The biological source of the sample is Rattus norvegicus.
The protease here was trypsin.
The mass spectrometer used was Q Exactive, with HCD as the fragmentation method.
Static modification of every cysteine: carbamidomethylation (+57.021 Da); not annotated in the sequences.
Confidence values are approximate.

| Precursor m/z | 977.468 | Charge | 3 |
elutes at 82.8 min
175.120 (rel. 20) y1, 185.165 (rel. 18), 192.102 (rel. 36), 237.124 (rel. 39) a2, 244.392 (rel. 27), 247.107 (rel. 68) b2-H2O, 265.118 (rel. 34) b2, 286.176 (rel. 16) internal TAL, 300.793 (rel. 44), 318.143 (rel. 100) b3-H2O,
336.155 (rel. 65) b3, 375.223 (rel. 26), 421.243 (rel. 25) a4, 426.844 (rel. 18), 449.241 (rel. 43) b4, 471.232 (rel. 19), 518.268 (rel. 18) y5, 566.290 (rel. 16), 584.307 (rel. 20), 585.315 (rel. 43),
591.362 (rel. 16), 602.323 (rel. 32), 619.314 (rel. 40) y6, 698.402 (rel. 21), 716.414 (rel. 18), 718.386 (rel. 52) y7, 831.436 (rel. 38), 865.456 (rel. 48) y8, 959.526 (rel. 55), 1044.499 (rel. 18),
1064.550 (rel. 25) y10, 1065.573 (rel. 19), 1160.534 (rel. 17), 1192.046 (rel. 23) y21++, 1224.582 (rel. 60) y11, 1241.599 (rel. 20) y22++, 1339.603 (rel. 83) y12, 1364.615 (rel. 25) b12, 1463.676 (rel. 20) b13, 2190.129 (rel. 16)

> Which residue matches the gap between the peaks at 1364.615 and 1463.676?
The separation is 99.061, consistent with valine (V) at residue mass 99.068.

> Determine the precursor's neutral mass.
2929.382 Da [(m/z − 1.00728) × 3].

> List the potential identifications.
YTALVDAEEKEDVKN[+0.9840]CAQFVTGSQAR
P(correct): 99%

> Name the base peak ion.
The peak at m/z 318.143 belongs to b3-H2O, i.e. the first 3 residues (YTA), charge 1+ after loss of water.

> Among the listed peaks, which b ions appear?
b2, b3, b4, b12 and b13.